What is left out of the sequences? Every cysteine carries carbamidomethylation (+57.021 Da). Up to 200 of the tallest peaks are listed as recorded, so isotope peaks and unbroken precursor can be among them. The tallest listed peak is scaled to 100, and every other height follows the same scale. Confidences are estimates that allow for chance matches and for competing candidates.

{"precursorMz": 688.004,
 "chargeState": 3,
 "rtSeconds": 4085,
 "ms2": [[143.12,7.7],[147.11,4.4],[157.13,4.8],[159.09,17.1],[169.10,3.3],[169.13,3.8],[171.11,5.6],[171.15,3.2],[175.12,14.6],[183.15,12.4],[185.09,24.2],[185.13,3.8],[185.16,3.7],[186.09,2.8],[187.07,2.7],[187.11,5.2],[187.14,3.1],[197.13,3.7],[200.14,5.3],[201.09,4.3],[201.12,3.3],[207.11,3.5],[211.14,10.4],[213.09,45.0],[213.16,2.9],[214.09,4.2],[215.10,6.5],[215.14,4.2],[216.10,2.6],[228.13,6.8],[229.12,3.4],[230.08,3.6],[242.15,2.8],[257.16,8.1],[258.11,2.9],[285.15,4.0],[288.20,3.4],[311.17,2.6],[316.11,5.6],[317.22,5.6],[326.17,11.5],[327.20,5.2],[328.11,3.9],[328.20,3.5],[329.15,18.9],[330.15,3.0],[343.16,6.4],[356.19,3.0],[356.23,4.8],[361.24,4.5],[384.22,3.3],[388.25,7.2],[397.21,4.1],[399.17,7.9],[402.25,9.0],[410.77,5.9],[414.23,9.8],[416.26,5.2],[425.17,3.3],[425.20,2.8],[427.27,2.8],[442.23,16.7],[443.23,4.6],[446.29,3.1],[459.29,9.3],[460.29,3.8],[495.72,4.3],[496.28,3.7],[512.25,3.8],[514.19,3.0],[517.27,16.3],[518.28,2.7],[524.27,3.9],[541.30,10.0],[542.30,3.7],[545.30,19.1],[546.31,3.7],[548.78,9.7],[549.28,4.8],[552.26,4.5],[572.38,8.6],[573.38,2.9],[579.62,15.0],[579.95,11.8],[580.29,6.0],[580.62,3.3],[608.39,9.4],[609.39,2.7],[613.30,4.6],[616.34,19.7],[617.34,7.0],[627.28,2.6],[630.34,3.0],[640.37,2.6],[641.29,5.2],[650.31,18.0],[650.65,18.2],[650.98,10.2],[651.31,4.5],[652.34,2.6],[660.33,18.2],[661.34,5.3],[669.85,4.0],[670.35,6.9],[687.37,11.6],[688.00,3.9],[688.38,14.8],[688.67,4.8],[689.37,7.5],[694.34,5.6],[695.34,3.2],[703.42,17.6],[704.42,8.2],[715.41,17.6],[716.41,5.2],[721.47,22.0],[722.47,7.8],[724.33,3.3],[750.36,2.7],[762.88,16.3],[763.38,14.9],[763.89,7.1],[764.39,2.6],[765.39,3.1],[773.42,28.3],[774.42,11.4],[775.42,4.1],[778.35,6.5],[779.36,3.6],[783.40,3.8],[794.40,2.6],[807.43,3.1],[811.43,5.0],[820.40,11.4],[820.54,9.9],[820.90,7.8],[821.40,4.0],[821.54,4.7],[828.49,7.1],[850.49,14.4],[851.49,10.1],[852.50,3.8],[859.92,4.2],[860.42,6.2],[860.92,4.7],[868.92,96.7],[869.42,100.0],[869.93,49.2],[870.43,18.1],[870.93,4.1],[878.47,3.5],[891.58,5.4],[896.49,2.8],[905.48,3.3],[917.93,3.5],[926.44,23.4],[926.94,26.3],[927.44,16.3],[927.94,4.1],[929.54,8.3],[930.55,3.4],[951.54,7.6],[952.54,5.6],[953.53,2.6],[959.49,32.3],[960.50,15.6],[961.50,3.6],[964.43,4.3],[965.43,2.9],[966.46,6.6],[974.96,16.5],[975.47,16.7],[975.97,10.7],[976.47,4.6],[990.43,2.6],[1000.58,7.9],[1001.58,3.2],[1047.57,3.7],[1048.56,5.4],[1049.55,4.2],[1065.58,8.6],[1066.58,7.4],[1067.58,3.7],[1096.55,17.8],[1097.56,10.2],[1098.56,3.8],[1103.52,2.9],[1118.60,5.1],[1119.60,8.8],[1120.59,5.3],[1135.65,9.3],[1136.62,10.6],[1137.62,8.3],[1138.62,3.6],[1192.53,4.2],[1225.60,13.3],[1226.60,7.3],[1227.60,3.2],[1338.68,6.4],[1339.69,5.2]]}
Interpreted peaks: imm W 159.09; y1 175.12; a2 183.15; int. PD-CO 185.09; int. LD-CO 201.12; b2 211.14; int. PD 213.09; int. PD isotope 214.09; int. LD 229.12; int. QI 242.15; int. EQ 258.11; y2 288.20; b3 326.17; int. DPD 328.11; int. PDW 399.17; y3 416.26; int. PDPD 425.17; int. PDWL 512.25; int. DPDW 514.19; y4 545.30; y4 isotope 546.31; y8++ 548.78; y8++ isotope 549.28; b9++ 552.26; y13+++ 579.62; y13+++ isotope 579.95; y13+++ 2nd isotope 580.29; y13+++ 3rd isotope 580.62; y9++ 613.30; int. PDWLE 641.29; y15+++ 650.31; y15+++ isotope 650.65; y15+++ 2nd isotope 650.98; y15+++ 3rd isotope 651.31; y5 660.33; y5 isotope 661.34; y10++ 669.85; precursor+++ 688.00; b6 724.33; b12-H2O++ 750.36; y11++ 762.88; y11++ isotope 763.38; y11++ 2nd isotope 763.89; y11++ 3rd isotope 764.39; y6 773.42; y6 isotope 774.42; y6 2nd isotope 775.42; int. PDWLEH 778.35; int. PDWLEH isotope 779.36; y12++ 820.40; y12++ isotope 820.90; y12++ 2nd isotope 821.40; y13-H2O++ 859.92; y13-NH3++ 860.42; y13-NH3++ isotope 860.92; y13++ 868.92; y13++ isotope 869.42; y13++ 2nd isotope 869.93; y13++ 3rd isotope 870.43; y14++ 926.44; y14++ isotope 926.94; y14++ 2nd isotope 927.44; y14++ 3rd isotope 927.94; y7 959.49; y7 isotope 960.50; y7 2nd isotope 961.50; b8 966.46; y15++ 974.96; y15++ isotope 975.47; y15++ 2nd isotope 975.97; y15++ 3rd isotope 976.47; y8 1096.55; y8 isotope 1097.56; y8 2nd isotope 1098.56; b9 1103.52; y9 1225.60; y9 isotope 1226.60; y9 2nd isotope 1227.60; y10 1338.68; y10 isotope 1339.69
Suggested sequence: LPDPDWLEHWLDEQIR
Match confidence: very strong, 99%
Elemental formula: C95H136N24O28
Calculated mass: 2060.9956 Da
Matched intensity: 58%
Bond coverage: 15 of 15
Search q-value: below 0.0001
From protein: Ferritin-like domain-containing protein (H16_A0139, Q0KFD0)
Residues: 219-234
Species: Cupriavidus necator
Neutral mass: 2060.990 Da

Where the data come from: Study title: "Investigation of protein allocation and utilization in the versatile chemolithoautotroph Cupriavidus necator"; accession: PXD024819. The specimen is from Cupriavidus necator H16. The sample: strain: H16 (DSM 428); genome: GCA_000009285.2; material: whole cells; setting: chemostat steady state; medium: minimal medium, ammonium limitation (fructose carbon source); dilution rate: 0.20 per hour. Digestion protease: trypsin. Setup: Q Exactive HF, HCD.